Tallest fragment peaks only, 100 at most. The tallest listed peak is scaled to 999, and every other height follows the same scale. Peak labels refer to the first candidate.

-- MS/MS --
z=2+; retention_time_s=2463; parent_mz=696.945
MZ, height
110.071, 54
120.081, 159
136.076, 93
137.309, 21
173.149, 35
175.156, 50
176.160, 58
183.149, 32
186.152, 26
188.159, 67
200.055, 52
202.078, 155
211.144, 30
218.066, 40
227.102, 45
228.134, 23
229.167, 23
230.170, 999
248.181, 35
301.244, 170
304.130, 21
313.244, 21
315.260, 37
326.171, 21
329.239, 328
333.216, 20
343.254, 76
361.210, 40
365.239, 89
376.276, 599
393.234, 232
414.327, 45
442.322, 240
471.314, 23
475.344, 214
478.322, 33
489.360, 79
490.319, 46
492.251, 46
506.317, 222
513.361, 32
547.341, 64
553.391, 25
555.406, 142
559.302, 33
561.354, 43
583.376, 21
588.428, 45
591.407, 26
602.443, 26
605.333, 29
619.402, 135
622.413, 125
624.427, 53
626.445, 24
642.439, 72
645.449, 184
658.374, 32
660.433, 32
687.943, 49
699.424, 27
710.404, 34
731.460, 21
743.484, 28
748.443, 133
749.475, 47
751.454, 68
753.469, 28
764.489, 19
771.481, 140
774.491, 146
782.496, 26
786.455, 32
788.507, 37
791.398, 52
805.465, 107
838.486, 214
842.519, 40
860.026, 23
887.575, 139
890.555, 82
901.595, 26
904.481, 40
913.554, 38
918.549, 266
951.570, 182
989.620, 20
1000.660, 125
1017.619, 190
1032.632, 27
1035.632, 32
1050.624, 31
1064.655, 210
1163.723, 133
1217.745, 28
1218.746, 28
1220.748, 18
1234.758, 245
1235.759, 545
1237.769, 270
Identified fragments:
376.276: y1 +K(+229.16)
475.344: y2 +V
588.428: y3 +L
645.449: y4 +G
774.491: y5 +E
887.575: y6 +L
1000.660: y7 +L
393.234: b1 +(+229.16)-Y
506.317: b2 +L
619.402: b3 +L
748.443: b4 +E
805.465: b5 +G
918.549: b6 +L
1017.619: b7 +V
365.239: a1
478.322: a2
591.407: a3
890.555: a6
989.620: a7
687.943: parent-18^2+
136.076: Imm-Y
230.170: tag ion
Assignment: (+229.16)-YLLEGLVK(+229.16)
Estimated confidence: very strong, 99%
Bond coverage: 7 of 7
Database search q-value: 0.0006
Protein: Transcription elongation protein SprT (EU348_18930, A0A411DRY7)
Precursor neutral mass: 1391.875 Da

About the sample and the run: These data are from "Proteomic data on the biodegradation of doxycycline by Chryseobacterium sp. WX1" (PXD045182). Sample origin: Chryseobacterium sp. P567. Recorded for this sample: strain: WX1; material: cells; time: 24 h; medium: doxycycline degradation medium. For digestion, trypsin was used. Note that the data were acquired on Orbitrap Exploris 480 with HCD fragmentation.